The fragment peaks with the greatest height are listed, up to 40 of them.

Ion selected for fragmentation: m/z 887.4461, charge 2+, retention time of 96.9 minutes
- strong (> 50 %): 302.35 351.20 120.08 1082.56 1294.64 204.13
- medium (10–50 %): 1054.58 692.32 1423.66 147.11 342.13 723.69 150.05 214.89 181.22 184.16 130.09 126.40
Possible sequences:
#1 (pyro)-QITLRPENFPDEFGK (prob. 90%)
Error: +2.4 ppm
Matched intensity: 63%
Bonds covered: 5 of 14
Source protein: Ribosome assembly protein RSM22, mitochondrial (RSM22, P36056)
Location: 325-339
Species: Saccharomyces cerevisiae
Measured neutral mass: 1772.878 Da
Order taken from the database: Q1-F9, P10-D11
Identified fragments: [(147.11, "y1 +K"), (204.13, "y2 +G"), (351.20, "y3 +F"), (692.32, "y6 +PDE"), (1082.56, "b9"), (1294.64, "b11 +PD"), (1423.66, "b12 +E"), (130.09, "y1-17"), (342.13, "int PDE"), (120.08, "imm(F)")]

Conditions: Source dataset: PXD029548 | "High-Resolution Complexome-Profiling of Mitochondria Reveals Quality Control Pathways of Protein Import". Sample organism: Saccharomyces cerevisiae. Sample conditions: material: isolated mitochondria; extract: digitonin-solubilised protein complexes, blue native gel slice; fraction: gel slice 113. The digesting enzyme was trypsin. Instrument for these spectra: Orbitrap Exploris 480.